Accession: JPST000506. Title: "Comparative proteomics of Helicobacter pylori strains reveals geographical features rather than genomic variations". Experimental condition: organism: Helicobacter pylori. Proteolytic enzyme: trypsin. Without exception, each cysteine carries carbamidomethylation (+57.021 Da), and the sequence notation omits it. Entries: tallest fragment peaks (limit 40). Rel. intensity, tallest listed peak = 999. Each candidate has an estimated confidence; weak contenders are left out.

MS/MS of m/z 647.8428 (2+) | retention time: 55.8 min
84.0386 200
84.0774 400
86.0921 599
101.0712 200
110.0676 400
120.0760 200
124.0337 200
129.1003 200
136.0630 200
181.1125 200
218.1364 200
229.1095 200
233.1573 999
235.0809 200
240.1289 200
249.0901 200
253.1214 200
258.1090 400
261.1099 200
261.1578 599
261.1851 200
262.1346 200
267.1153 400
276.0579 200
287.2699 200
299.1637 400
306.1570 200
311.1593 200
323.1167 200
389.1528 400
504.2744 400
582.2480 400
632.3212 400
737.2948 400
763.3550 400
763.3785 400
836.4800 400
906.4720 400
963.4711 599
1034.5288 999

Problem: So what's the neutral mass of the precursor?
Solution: 1293.671 Da [(m/z − 1.00728) × 2].

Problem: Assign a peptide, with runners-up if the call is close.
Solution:
1. IFASIMQEIDK (confidence 99%)

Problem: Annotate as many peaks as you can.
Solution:
262.13 → y2 +DK
504.27 → y4 +EI
632.32 → y5 +Q
763.36 → y6 +M
963.47 → y8 +SI
1034.53 → y9 +A
261.16 → b2 +IF
129.10 → y1-H2O
101.07 → imm Q